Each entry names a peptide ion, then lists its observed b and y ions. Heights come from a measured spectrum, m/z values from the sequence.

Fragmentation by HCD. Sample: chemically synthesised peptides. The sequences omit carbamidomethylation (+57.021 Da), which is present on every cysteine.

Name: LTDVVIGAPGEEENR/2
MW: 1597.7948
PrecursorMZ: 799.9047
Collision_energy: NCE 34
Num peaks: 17
175.119 30 y(1)+
215.139 10 b(2)+
289.162 10 y(2)+
330.166 34 b(3)+
415.686 4 y(7)++
418.204 8 y(3)+
429.234 28 b(4)+
528.303 14 b(5)+
547.247 8 y(4)+
641.387 7 b(6)+
733.311 3 y(6)+
830.364 71 y(7)+
901.401 14 y(8)+
958.422 100 y(9)+
1071.506 73 y(10)+
1170.575 37 y(11)+
1384.670 4 y(13)+

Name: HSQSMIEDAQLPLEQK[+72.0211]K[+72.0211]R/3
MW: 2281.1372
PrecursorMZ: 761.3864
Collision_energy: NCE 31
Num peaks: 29
175.119 100 y(1)+
225.098 5 b(2)+
286.118 5 b(5)++
342.660 18 b(6)++
352.208 3 y(4)++
375.235 6 y(2)+
407.182 16 b(7)++
464.695 7 b(8)++
500.214 4 b(9)++
521.798 57 y(7)++
564.243 1 b(10)++
571.229 29 b(5)+
575.351 12 y(3)+
578.340 11 y(8)++
669.311 6 b(12)++
684.313 24 b(6)+
703.410 10 y(4)+
813.356 13 b(7)+
832.452 30 y(5)+
856.465 1 y(13)++
928.383 26 b(8)+
945.536 8 y(6)+
999.420 30 b(9)+
1029.530 4 y(16)++
1042.589 91 y(7)+
1127.479 22 b(10)+
1155.673 10 y(8)+
1240.563 10 b(11)+
1283.732 3 y(9)+

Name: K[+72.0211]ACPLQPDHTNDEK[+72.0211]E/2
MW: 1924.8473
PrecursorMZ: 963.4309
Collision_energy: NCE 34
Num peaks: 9
148.060 3 y(1)+
272.160 79 b(2)+
348.177 41 y(2)+
807.337 4 y(6)+
944.396 34 y(7)+
1059.422 6 y(8)+
1156.475 100 y(9)+
1397.618 3 y(11)+
1494.671 56 y(12)+

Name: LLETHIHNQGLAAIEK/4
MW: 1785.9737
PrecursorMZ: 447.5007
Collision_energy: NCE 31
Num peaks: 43
147.113 76 y(1)+
195.123 6 y(3)++
227.175 35 b(2)+
230.642 1 y(4)++
266.160 6 y(5)++
276.155 73 y(2)+
297.666 1 b(5)++
320.175 2 b(8)+++
356.218 5 b(3)+
362.861 14 b(9)+++
381.868 14 b(10)+++
389.239 43 y(3)+
422.737 9 b(7)++
444.246 4 y(12)+++
457.266 4 b(4)+
460.277 66 y(4)+
466.921 1 b(13)+++
477.928 9 y(13)+++
479.759 6 b(8)++
520.943 1 y(14)+++
531.314 100 y(5)+
540.793 3 y(10)++
543.788 16 b(9)++
558.637 16 y(15)+++
572.299 93 b(10)++
594.325 10 b(5)+
597.336 9 y(11)++
628.841 12 b(11)++
644.398 10 y(6)+
664.359 6 b(12)++
665.865 12 y(12)++
699.878 2 b(13)++
701.419 33 y(7)+
707.409 8 b(6)+
716.389 21 y(13)++
780.910 4 y(14)++
829.478 2 y(8)+
844.468 6 b(7)+
943.521 7 y(9)+
958.510 1 b(8)+
1080.580 4 y(10)+
1143.591 1 b(10)+
1193.664 4 y(11)+

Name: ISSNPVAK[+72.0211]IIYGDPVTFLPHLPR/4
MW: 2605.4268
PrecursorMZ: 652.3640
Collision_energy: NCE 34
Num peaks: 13
175.119 53 y(1)+
201.123 39 b(2)+
272.172 44 y(2)+
435.240 25 b(8)++
619.367 100 y(5)+
732.452 35 y(6)+
756.404 59 y(13)++
869.473 37 b(8)+
869.488 37 y(15)++
879.520 45 y(7)+
980.568 61 y(8)+
982.557 22 b(9)+
1176.689 36 y(10)+